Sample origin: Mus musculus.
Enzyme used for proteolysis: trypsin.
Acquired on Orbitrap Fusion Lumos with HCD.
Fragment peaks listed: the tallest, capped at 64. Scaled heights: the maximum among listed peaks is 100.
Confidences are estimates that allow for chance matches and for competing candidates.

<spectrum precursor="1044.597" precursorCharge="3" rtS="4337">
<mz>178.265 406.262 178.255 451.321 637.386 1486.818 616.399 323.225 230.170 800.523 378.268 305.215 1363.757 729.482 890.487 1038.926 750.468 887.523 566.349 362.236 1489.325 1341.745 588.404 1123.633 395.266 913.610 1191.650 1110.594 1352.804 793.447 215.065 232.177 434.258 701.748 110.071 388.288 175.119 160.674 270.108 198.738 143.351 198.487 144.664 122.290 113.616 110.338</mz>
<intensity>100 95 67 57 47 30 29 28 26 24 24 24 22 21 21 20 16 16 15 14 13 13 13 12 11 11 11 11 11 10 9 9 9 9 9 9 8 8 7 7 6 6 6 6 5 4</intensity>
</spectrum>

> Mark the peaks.
451.321 -> y1, 566.349 -> y2, 637.386 -> y3, 750.468 -> y4, 887.523 -> y5, 890.487 -> y13++, 1363.757 -> y22++, 406.262 -> b1, 616.399 -> b3, 729.482 -> b4, 800.523 -> b5, 913.610 -> b6, 1352.804 -> b10, 1191.650 -> b19++, 378.268 -> a1, 588.404 -> a3, 1038.926 -> precursor-NH3+++, 395.266 -> internal PILA, 110.071 -> imm. H, 305.215 -> whole tag

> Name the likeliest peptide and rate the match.
[TMTpro]-TPILAINPIDRPGEPENLHIADK[TMTpro] 99%

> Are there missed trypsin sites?
No.

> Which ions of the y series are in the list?
y1, y2, y3, y4, y5, y13 and y22.

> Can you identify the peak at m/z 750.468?
Identity of m/z 750.468: y4 - the last 4 residues (IADK), charge 1+.

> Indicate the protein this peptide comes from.
Titin (Ttn, A2ASS6), residues 19879 to 19901.